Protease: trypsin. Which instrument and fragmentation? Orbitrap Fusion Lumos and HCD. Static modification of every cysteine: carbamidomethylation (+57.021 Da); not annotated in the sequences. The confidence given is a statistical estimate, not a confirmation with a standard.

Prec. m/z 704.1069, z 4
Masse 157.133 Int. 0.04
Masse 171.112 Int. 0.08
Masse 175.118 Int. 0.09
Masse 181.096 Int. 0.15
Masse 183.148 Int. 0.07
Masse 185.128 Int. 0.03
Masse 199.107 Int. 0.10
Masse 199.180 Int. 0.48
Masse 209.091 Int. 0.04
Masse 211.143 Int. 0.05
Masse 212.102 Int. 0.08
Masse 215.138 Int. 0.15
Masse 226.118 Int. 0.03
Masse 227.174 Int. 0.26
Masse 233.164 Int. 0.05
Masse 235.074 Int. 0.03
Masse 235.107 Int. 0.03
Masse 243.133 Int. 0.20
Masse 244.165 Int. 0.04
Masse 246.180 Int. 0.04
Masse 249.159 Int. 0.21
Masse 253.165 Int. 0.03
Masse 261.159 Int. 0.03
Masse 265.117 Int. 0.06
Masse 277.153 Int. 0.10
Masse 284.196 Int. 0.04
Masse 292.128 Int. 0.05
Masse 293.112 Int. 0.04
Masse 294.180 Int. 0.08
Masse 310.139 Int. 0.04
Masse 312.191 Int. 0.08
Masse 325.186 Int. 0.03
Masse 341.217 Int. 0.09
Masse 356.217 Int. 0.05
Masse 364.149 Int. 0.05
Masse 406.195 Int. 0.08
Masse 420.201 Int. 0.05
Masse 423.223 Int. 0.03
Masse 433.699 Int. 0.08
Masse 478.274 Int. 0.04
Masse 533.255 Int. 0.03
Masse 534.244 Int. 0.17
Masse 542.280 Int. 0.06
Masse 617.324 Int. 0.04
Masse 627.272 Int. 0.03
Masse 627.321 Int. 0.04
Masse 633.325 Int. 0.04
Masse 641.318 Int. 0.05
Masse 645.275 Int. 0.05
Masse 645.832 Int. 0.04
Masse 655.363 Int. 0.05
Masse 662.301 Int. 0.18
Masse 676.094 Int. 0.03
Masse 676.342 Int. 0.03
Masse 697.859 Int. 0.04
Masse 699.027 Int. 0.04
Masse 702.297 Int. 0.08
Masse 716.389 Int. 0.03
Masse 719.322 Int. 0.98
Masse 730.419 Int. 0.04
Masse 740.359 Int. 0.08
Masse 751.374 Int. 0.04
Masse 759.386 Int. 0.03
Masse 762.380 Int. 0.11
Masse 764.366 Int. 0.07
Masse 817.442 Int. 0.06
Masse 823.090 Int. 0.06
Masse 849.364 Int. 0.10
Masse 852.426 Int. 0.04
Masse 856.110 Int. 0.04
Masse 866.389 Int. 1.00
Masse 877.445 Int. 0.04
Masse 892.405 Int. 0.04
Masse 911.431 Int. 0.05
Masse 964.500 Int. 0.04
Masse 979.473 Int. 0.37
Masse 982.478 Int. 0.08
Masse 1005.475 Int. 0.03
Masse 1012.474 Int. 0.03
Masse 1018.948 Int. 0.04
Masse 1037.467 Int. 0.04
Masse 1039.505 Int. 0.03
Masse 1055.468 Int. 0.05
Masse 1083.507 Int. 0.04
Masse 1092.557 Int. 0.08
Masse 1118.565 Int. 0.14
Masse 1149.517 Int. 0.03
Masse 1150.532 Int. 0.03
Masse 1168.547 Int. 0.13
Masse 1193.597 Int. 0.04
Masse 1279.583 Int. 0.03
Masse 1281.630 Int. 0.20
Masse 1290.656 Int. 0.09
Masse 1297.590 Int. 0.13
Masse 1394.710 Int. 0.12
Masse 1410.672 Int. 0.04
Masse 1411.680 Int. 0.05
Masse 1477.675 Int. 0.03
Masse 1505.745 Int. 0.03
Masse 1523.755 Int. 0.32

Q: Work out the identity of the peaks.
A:
175.118 y1
420.201 y3
534.244 y4
662.301 y5
719.322 y6
866.389 y7
433.699 y7^2
979.473 y8
1092.557 y9
1193.597 y10
1290.656 y11
645.832 y11^2
227.174 b2
356.217 b3
542.280 b5
655.363 b6
1118.565 b10
1281.630 b11
641.318 b11^2
1394.710 b12
697.859 b12^2
1523.755 b13
762.380 b13^2
645.275 y5-NH3
702.297 y6-NH3
849.364 y7-NH3
1505.745 b13-H2O
852.426 b15-H2O^2
199.180 a2
171.112 int(PT-CO)
181.096 int(PT-H2O)
199.107 int(PT)
215.138 int(TI)
233.164 int(LF-CO)
243.133 int(LE)
249.159 int(YL-CO)
261.159 int(LF)
277.153 int(YL)
294.180 int(PTI-H2O)
312.191 int(PTI)
406.195 int(YLE)

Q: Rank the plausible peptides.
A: LLEGELKDGYYLEPTILFGQNNMR, 0.99

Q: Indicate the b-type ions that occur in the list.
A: b2, b3, b5, b6, b10, b11, b12 and b13.

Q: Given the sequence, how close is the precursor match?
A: The calculated m/z is 704.1099, so the error is -4.3 ppm.

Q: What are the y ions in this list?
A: y1, y3, y4, y5, y6, y7, y8, y9, y10 and y11.

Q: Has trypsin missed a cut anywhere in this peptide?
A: The number of missed sites is 1: after K7.